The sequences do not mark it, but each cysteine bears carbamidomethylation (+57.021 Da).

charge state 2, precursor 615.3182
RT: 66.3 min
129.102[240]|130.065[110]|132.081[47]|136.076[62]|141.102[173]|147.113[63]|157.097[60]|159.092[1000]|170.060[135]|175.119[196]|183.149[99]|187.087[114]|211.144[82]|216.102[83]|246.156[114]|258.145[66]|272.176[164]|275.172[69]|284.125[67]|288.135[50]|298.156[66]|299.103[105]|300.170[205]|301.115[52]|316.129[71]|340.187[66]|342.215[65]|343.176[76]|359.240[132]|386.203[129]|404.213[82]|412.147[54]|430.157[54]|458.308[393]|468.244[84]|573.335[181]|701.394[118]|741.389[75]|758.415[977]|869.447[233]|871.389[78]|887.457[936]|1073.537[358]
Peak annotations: {"Imm-W": 159.092, "y7": 758.415, "y8": 887.457, "y4": 458.308, "y9": 1073.537, "a1": 129.102, "y8-H2O": 869.447, "y1": 175.119, "y5": 573.335, "y3": 359.240, "y6": 701.394, "y2": 246.156, "b7": 871.389, "b2": 343.176, "y7-NH3": 741.389, "int WE": 316.129, "y3-NH3": 342.215, "b1": 157.097, "int EGQD": 430.157, "int GQD": 301.115, "int WE-CO": 288.135}
Ranked matches:
  (carb)-LWEGQDVLAR (confidence 0.99)
Formula: C54H84N16O17 | Error: +1.5 ppm | Share of listed intensity explained: 72% | Cleavages seen: 9 of 9 | From protein: PHD finger protein 1 (PHF1, O43189) | Position in protein: 31-40 | Taxon: Homo sapiens

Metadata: Sample from Homo sapiens. Proteins from tissues or cells fractionated by SDS-PAGE (gel bands) or tryptic peptides fractionated by basic pH reversed-phase chromatography; fractions analysed by LC-MS/MS on LTQ Orbitrap Velos or Elite with high-resolution MS and MS/MS. The sample: clinical group: histologically normal; time: adult; material: CD4+ T cells; extract: basic reversed-phase peptide fractionation; method: basic reversed-phase fractionation, LTQ Orbitrap Elite; fraction: 10. The digesting enzyme was trypsin. Peptides were fragmented with HCD.